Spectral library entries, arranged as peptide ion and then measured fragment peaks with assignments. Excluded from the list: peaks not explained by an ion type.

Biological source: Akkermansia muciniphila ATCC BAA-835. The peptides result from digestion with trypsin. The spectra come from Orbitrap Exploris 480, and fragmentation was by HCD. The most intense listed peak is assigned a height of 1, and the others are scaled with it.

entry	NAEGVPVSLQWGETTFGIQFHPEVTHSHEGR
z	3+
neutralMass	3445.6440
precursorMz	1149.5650
| ProductMz | int | annotation |
| ---: | ---: | ---: |
| 158.092 | 0.089 | a2 |
| 169.061 | 0.032 | b2-NH3 |
| 169.134 | 0.049 | internal VP-CO |
| 186.087 | 0.231 | b2 |
| 197.128 | 0.032 | internal VP |
| 232.141 | 0.064 | y2 |
| 258.110 | 0.035 | internal AEG |
| 284.161 | 0.060 | internal PVS |
| 315.130 | 0.138 | b3 |
| 329.181 | 0.041 | internal SLQ |
| 354.139 | 0.050 | b4-H2O |
| 355.124 | 0.106 | b4-NH3 |
| 372.152 | 0.534 | b4 |
| 443.225 | 0.277 | a5 |
| 453.209 | 0.084 | b5-H2O |
| 454.193 | 0.115 | b5-NH3 |
| 471.220 | 0.265 | b5 |
| 525.305 | 0.088 | internal PVSLQ |
| 574.777 | 0.053 | y10 2+ |
| 585.275 | 0.047 | y5 |
| 643.306 | 0.035 | y11 2+ |
| 711.383 | 0.062 | internal PVSLQW |
| 722.334 | 0.036 | y6 |
| 823.377 | 0.054 | y7 |
| 865.923 | 0.047 | y15 2+ |
| 922.449 | 0.032 | y8 |
| 939.452 | 0.041 | y16 2+ |
| 1040.516 | 0.056 | y18 2+ |
| 1105.039 | 0.042 | y19 2+ |
| 1133.541 | 0.258 | y20 2+ |
| 1226.584 | 0.264 | y21 2+ |
| 1282.104 | 0.098 | y22-NH3 2+ |
| 1285.598 | 0.049 | y11 |
| 1290.618 | 0.127 | y22 2+ |
| 1347.160 | 0.083 | y23 2+ |
| 1382.176 | 0.033 | y24-NH3 2+ |
| 1390.677 | 0.208 | y24 2+ |
| 1432.681 | 0.034 | y12 |
| 1440.209 | 0.041 | y25 2+ |
| 1479.729 | 0.057 | y26-H2O 2+ |
| 1480.227 | 0.131 | y26-NH3 2+ |
| 1488.735 | 1.000 | y26 2+ |
| 1560.732 | 0.040 | y13 |
| 1566.776 | 0.055 | y28 2+ |
Confidence in the match: 90%

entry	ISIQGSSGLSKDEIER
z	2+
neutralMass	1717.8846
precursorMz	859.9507
| ProductMz | int | annotation |
| ---: | ---: | ---: |
| 101.071 | 0.107 | Q immonium |
| 173.128 | 0.140 | a2 |
| 175.119 | 0.177 | y1 |
| 186.087 | 0.043 | internal QG |
| 201.123 | 0.297 | b2 |
| 242.150 | 0.165 | internal IQ |
| 296.197 | 0.283 | b3-H2O |
| 299.171 | 0.034 | internal IQG |
| 304.162 | 0.062 | y2 |
| 314.207 | 0.044 | b3 |
| 329.182 | 0.124 | internal SIQ |
| 386.201 | 0.058 | internal SIQG |
| 417.246 | 0.102 | y3 |
| 442.266 | 0.086 | b4 |
| 499.287 | 0.039 | b5 |
| 546.288 | 0.252 | y4 |
| 567.292 | 0.032 | y10 2+ |
| 568.309 | 0.033 | b6-H2O |
| 610.809 | 0.044 | y11 2+ |
| 639.320 | 0.214 | y12 2+ |
| 661.316 | 0.169 | y5 |
| 694.344 | 0.163 | y13-H2O 2+ |
| 694.839 | 0.538 | y13-NH3 2+ |
| 703.349 | 0.466 | y13 2+ |
| 712.360 | 0.046 | b8-H2O |
| 730.370 | 0.032 | b8 |
| 751.382 | 0.052 | y14-NH3 2+ |
| 759.892 | 0.502 | y14 2+ |
| 789.411 | 0.140 | y6 |
| 794.402 | 0.054 | y15-H2O 2+ |
| 794.899 | 0.096 | y15-NH3 2+ |
| 803.407 | 0.436 | y15 2+ |
| 850.947 | 0.260 | precursor-H2O 2+ |
| 851.443 | 0.429 | precursor-NH3 2+ |
| 876.442 | 0.402 | y7 |
| 989.523 | 0.118 | y8 |
| 1046.547 | 0.364 | y9 |
| 1133.578 | 0.411 | y10 |
| 1173.609 | 0.071 | b12 |
| 1220.611 | 0.315 | y11 |
| 1259.616 | 0.050 | y12-H2O |
| 1260.616 | 0.058 | y12-NH3 |
| 1277.632 | 1.000 | y12 |
| 1388.674 | 0.135 | y13-NH3 |
| 1405.693 | 0.317 | y13 |
Confidence in the match: 99%

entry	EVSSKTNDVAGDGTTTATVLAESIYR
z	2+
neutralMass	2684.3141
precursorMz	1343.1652
| ProductMz | int | annotation |
| ---: | ---: | ---: |
| 175.119 | 0.082 | y1 |
| 216.134 | 0.065 | internal SK |
| 303.168 | 0.067 | internal SSK |
| 338.182 | 0.086 | y2 |
| 385.172 | 0.043 | b4-H2O |
| 451.266 | 0.037 | y3 |
| 531.278 | 0.073 | b5 |
| 538.298 | 0.173 | y4 |
| 614.309 | 0.043 | b6-H2O |
| 632.323 | 0.101 | b6 |
| 667.341 | 0.103 | y5 |
| 738.378 | 0.199 | y6 |
| 746.366 | 0.072 | b7 |
| 843.383 | 0.066 | b8-H2O |
| 851.463 | 0.234 | y7 |
| 861.395 | 0.211 | b8 |
| 942.453 | 0.058 | b9-H2O |
| 950.527 | 0.075 | y8 |
| 960.462 | 0.138 | b9 |
| 1013.497 | 0.038 | b10-H2O |
| 1031.499 | 0.108 | b10 |
| 1051.579 | 0.118 | y9 |
| 1088.524 | 0.039 | b11 |
| 1122.615 | 0.085 | y10 |
| 1142.082 | 0.061 | y22 2+ |
| 1142.576 | 0.096 | y22 2+ iso1 |
| 1203.551 | 0.229 | b12 |
| 1223.671 | 0.073 | y11 |
| 1229.112 | 0.114 | y24 2+ |
| 1229.613 | 0.191 | y24 2+ iso1 |
| 1334.167 | 0.398 | precursor-H2O 2+ |
| 1334.662 | 1.000 | precursor-NH3 2+ |
| 1425.768 | 0.039 | y13 |
| 1482.780 | 0.308 | y14 |
| 1597.802 | 0.045 | y15 |
| 1654.833 | 0.188 | y16 |
| 1725.879 | 0.201 | y17 |
| 1824.943 | 0.090 | y18 |
| 2155.056 | 0.032 | y21 |
Confidence in the match: 99%